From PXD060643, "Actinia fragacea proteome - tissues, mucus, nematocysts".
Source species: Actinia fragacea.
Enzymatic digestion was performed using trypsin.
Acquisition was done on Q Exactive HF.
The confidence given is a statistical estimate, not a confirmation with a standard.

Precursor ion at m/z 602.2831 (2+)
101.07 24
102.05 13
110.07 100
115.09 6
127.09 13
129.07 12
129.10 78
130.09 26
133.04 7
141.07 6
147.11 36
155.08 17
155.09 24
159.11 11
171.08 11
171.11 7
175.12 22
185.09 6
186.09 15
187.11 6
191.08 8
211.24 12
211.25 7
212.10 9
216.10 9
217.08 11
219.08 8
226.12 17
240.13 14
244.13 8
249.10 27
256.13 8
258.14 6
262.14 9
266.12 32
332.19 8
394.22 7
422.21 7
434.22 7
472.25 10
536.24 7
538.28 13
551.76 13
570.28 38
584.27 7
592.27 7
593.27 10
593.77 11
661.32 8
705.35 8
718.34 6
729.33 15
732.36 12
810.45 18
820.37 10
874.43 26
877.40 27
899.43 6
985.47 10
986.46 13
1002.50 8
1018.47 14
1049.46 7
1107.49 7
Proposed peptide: TPQGDSTGSTPR
Assignment confidence: 85%
Molecular formula: C47H78N16O21
Theoretical neutral mass: 1202.5527 Da
Error: -0.9 ppm
Cleavages seen: 5 of 11
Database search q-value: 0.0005
Protein match: Cell division cycle 5-related protein (LOC116286309, A0A6P8H7D8)
Precursor neutral mass: 1202.552 Da
Peak assignments:
101.07	imm. Q
171.11	a2
175.12	y1
551.76	y11^2+
593.27	prec-H2O^2+
593.77	prec-NH3^2+
705.35	y7
820.37	y8
877.40	y9